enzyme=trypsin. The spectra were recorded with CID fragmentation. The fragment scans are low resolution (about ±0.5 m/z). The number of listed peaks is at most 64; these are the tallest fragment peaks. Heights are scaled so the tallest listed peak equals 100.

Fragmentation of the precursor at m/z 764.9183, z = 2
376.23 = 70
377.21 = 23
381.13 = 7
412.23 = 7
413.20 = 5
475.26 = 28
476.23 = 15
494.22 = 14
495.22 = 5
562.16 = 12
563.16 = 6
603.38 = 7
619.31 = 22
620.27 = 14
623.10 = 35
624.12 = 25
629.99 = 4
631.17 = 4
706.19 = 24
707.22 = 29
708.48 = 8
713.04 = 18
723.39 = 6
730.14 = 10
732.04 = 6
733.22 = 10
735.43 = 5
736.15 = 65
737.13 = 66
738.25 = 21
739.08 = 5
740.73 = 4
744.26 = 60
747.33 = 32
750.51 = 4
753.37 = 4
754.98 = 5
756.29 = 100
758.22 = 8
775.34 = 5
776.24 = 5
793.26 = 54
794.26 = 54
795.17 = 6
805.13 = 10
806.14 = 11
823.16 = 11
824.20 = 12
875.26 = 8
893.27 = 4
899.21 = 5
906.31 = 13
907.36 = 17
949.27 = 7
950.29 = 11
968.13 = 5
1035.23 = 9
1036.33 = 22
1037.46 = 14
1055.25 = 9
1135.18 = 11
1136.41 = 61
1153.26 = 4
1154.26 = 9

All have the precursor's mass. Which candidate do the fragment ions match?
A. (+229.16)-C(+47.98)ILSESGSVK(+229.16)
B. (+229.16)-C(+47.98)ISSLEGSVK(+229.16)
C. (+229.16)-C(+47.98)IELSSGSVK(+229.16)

(C)

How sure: strong, 90%
Annotated peaks: 376.23 (y1), 475.26 (y2), 562.16 (y3), 619.31 (y4), 706.19 (y5), 793.26 (y6), 906.31 (y7), 1035.23 (y8), 381.13 (b1), 494.22 (b2), 623.10 (b3), 736.15 (b4), 823.16 (b5), 1153.26 (b9), 775.34 (y6-H2O), 776.24 (y6-NH3), 805.13 (b5-H2O), 949.27 (b7-H2O), 1036.33 (b8-H2O), 377.21 (y1 isotope), 495.22 (b2 isotope), 563.16 (y3 isotope), 1037.46 (b8-H2O isotope)